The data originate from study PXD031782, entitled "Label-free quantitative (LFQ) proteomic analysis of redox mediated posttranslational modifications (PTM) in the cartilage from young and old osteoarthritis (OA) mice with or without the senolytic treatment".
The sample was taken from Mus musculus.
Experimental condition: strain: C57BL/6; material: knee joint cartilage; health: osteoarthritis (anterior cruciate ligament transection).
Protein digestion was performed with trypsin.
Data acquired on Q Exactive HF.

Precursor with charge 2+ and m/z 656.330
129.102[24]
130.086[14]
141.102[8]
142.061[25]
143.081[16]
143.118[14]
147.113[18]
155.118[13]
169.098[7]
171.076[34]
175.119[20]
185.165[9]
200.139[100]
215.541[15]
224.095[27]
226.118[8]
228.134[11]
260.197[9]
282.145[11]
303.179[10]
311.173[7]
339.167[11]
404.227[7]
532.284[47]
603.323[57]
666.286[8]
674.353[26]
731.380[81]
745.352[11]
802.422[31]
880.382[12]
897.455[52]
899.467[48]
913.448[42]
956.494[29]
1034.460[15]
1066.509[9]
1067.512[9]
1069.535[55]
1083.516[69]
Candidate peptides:
  [Carbamidomethyl]-QHDVEVDATLK: unlikely
  QH[Carbamidomethyl]DVEVDATLK: unlikely
Same sequence; the site is what is uncertain.
Measured neutral mass: 1310.645 Da
Fragment matches for the leading candidate:
  129.102 y1-H2O
  130.086 y1-NH3
  147.113 y1
  260.197 y2
  666.286 b5
  880.382 b7
  1034.460 b9-H2O